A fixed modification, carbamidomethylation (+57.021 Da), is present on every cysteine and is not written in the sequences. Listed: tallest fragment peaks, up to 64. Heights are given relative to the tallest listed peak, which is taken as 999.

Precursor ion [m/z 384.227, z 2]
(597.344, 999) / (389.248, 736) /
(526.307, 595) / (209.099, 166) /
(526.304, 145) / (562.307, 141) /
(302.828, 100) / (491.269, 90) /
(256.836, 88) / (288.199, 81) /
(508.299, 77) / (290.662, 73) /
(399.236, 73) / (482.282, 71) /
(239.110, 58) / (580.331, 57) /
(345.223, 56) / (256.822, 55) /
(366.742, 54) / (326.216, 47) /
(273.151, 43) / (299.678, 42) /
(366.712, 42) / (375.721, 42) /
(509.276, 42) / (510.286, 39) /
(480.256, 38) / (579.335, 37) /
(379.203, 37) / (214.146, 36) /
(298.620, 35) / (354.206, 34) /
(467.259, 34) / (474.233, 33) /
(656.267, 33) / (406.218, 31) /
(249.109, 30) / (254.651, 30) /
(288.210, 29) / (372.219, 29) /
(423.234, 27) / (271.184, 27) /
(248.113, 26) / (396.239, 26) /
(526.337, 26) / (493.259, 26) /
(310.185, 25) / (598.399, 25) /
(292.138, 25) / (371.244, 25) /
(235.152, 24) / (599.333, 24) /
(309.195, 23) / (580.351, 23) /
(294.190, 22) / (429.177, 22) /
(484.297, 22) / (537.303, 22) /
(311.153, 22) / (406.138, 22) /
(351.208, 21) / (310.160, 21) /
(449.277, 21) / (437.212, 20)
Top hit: GLAHTLR - probable
PTMs: none
Chemical formula: C33H58N12O9
Calculated monoisotopic mass: 766.4450 Da
Cleavages seen: 4 of 6
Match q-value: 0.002
Protein: Short chain dehydrogenase (CCNA_03799, A0A0H3CG21)
Protein's organism: Caulobacter vibrioides
Precursor neutral mass: 766.439 Da
Cleavage: one end was not made by the enzyme
Order not fixed by the main ion series: G1-L2, L6-R7
Peaks accounted for:
y4-H2O 2+ 254.651
y2 288.199
y5-NH3 2+ 290.662
y3-H2O 371.244
y3-NH3 372.219
precursor-NH3 2+ 375.721
b4 379.203
y3 389.248
int LAHT 423.234
b5 480.256
y4-H2O 508.299
y4-NH3 509.276
y4 526.307
y5-H2O 579.335
y5 597.344

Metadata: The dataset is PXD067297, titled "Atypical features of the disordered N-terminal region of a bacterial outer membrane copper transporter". The origin of the sample is Caulobacter vibrioides NA1000. The digesting enzyme was trypsin. The data come from timsTOF Pro.